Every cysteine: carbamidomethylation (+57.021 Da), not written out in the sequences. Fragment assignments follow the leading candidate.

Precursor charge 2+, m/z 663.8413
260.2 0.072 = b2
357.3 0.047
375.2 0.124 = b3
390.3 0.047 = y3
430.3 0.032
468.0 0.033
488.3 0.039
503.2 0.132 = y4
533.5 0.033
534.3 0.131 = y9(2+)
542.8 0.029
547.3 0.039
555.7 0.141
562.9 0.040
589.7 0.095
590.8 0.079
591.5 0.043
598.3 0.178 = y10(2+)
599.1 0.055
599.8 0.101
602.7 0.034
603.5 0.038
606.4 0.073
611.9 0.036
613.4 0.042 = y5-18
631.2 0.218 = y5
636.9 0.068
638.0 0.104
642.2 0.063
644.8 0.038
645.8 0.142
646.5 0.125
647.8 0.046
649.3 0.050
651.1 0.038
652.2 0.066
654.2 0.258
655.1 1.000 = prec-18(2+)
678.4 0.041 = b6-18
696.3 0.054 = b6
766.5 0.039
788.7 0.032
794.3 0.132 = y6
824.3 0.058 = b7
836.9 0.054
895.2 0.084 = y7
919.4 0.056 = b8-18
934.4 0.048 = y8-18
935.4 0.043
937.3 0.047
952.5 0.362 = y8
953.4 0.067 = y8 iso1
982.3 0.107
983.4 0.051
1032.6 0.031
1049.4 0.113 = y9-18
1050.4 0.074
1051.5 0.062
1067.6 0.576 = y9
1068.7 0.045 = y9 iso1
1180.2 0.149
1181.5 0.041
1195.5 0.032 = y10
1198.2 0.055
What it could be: {"MKDGTYKLNEK": "firm, 99%"}
Chemical formula: C57H95N15O19S
Theoretical neutral mass: 1325.6649 Da
Intensity explained: 57%
Cleavages seen: 8 of 10
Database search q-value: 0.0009
From protein: Lipoprotein, FMN-binding protein (lp_1070, F9UMN8)
Neutral mass: 1325.668 Da
Order taken from the database: N9-K11

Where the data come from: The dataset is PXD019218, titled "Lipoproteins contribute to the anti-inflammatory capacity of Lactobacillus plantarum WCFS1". The sample material stems from Lactiplantibacillus plantarum WCFS1. Lactobacillus plantarum WCFS1 wild type and its lgt (prolipoprotein diacylglyceryl transferase) deletion mutant were compared by proteomics of culture supernatant proteins. The aim was to see how loss of lipoprotein acylation changes the secreted proteins, including release of lipoproteins. Recorded for this sample: strain: WCFS1; material: culture supernatant proteins; medium: chemically defined medium; extract: TCA precipitation, SDS-PAGE gel slices; genotype: lgt deletion mutant; fraction: gel slice 5. For digestion, trypsin was used. The instrument in this experiment was LTQ Orbitrap; ions were fragmented by CID. Expect fragment mass errors of up to 0.5 m/z.